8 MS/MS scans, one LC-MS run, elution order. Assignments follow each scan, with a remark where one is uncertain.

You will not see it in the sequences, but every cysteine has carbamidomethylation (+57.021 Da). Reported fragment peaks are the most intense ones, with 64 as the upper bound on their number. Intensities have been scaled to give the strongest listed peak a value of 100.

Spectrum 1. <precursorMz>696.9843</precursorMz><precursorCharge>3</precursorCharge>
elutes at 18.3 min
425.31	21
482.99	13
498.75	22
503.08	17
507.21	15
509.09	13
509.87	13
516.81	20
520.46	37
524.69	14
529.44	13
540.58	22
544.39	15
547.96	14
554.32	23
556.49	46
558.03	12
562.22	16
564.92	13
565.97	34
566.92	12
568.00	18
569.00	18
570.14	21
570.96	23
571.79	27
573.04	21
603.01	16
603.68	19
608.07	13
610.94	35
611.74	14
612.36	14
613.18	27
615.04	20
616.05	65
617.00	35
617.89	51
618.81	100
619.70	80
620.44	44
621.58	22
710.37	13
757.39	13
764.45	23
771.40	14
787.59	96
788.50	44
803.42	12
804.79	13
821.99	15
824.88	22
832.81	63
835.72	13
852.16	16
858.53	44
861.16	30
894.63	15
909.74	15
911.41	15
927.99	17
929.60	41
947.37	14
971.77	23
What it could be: no peptide assigned

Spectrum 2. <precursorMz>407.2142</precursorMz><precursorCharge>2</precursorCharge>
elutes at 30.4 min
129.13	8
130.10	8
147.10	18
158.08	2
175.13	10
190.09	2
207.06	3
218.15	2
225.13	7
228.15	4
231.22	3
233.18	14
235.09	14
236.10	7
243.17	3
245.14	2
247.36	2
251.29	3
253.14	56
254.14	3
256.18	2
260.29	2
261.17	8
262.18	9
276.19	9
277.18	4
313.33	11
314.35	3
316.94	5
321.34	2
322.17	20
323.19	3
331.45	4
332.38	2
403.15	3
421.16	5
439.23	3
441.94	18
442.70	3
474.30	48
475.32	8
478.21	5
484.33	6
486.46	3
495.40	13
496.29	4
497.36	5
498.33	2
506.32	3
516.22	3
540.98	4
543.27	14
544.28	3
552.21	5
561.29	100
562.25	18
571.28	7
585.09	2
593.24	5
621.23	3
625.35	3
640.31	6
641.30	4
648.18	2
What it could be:
#1 DHSVLSR (80%)
Assignments: y(1) at 175.13, y(2) at 262.18, y(4) at 474.30, y(5) at 561.29, b(2) at 253.14, b(4) at 439.23, b(5) at 552.21, y(1)-NH3 at 158.08, y(2)-NH3 at 245.14, y(5)-H2O at 543.27, b(2)-H2O at 235.09, b(3)-H2O at 322.17, b(4)-H2O at 421.16, a(2) at 225.13, y(4) isotope at 475.32, y(5) isotope at 562.25

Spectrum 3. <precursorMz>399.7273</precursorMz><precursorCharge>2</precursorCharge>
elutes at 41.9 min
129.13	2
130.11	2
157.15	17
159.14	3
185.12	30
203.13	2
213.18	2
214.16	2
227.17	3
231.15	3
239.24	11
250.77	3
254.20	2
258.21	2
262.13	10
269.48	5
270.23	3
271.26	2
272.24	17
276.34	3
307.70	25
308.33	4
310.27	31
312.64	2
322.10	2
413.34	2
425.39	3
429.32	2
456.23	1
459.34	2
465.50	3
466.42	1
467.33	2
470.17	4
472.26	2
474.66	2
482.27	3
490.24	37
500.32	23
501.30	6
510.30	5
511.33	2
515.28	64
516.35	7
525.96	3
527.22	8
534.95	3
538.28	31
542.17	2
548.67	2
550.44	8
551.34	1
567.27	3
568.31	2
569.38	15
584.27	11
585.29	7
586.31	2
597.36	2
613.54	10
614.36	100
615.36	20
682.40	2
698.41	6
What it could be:
#1 ALVNEPR (25%)
Assignments: y(2) at 272.24, y(4) at 515.28, y(5) at 614.36, y(5)^2+ at 307.70, b(2) at 185.12, b(5) at 527.22, y(2)-H2O at 254.20, y(5)-NH3 at 597.36, b(5)-NH3 at 510.30, a(2) or y(1)-H2O at 157.15, b(5)-NH3 isotope at 511.33, y(4) isotope at 516.35, y(5) isotope at 615.36

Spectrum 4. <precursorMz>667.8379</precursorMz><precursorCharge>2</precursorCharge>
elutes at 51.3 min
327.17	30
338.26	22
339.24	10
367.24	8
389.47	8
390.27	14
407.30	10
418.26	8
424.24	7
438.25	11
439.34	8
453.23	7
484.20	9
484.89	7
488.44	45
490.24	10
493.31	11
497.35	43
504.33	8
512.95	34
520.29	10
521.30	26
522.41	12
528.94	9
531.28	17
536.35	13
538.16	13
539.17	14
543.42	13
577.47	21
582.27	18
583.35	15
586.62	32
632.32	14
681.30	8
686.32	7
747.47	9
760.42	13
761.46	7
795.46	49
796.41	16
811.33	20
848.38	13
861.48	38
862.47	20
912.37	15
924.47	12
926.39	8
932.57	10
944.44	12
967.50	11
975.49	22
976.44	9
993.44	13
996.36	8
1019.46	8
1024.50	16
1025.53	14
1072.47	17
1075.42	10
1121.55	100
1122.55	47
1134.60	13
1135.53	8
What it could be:
#1 NVPGGDYTIRDK (90%)
Assignments: y(3) at 418.26, y(4) at 531.28, y(5) at 632.32, y(6) at 795.46, y(8) at 967.50, y(8)^2+ at 484.20, y(9) at 1024.50, y(9)^2+ at 512.95, y(10) at 1121.55, y(6)-H2O^2+ at 389.47, b(5)-H2O at 407.30, b(7)-NH3 at 686.32, y(6) isotope at 796.41, y(10) isotope at 1122.55

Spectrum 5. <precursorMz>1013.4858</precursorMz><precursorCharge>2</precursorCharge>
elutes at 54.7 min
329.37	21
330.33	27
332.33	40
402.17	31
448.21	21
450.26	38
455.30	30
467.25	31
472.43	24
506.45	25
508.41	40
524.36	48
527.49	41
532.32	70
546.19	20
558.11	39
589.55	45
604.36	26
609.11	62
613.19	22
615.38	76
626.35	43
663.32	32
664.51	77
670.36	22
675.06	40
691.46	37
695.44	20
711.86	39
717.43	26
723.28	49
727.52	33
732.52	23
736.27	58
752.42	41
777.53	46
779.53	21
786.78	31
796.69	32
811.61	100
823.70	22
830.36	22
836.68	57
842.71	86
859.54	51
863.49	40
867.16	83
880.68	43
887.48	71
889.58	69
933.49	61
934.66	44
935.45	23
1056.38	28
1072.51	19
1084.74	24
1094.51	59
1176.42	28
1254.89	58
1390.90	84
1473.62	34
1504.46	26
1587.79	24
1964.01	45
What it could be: no reliable match

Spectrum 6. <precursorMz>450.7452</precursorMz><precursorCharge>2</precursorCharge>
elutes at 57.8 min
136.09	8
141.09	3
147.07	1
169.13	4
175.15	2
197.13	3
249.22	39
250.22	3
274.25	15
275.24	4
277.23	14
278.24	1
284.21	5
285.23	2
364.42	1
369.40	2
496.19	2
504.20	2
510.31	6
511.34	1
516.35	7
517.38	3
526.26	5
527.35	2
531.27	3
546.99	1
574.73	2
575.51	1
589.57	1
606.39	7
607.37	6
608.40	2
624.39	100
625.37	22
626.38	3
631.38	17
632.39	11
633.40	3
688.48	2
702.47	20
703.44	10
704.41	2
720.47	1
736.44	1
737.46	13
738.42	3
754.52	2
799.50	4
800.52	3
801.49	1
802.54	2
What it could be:
#1 YLNTYVK (65%)
Assignments: y(4) at 510.31, y(5) at 624.39, y(6) at 737.46, y(6)^2+ at 369.40, b(2) at 277.23, y(5)-H2O at 606.39, a(2) at 249.22, y(4) isotope at 511.34, y(5) isotope at 625.37, y(6) isotope at 738.42

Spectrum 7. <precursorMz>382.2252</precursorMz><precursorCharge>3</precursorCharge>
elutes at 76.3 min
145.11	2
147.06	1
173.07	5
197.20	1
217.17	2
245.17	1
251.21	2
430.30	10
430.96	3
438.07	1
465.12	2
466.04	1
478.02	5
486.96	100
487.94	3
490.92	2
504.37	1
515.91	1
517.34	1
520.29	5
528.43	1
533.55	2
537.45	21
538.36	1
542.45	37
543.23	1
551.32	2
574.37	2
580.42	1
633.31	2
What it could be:
#1 ATELIQTLQK (45%)
Assignments: y(8)^2+ at 486.96, y(9)^2+ at 537.45, b(2) at 173.07, y(8)-H2O^2+ at 478.02

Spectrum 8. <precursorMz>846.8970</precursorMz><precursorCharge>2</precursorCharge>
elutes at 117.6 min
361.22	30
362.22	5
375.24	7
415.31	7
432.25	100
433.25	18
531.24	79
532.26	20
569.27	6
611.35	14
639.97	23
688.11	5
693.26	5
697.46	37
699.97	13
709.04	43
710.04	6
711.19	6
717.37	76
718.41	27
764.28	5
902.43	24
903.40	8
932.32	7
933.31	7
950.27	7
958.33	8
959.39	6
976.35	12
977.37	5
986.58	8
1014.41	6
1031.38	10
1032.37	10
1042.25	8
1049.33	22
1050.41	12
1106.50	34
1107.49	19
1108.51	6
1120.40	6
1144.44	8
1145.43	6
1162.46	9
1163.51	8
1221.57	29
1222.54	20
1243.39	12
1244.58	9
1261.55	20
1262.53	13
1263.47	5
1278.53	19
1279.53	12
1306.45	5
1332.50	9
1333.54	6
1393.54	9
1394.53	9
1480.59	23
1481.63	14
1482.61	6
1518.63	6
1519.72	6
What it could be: no confident match

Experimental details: Recorded for this sample: organism: Bdellovibrio bacteriovorus; material: cells; extract: sucrose gradient top fraction (soluble cytosolic proteins); method: LTQ Orbitrap Velos, CID, 120 min stepped gradient. Peptides were generated by digestion with trypsin. Dissociation method: CID. Fragment tolerance: 0.5 m/z.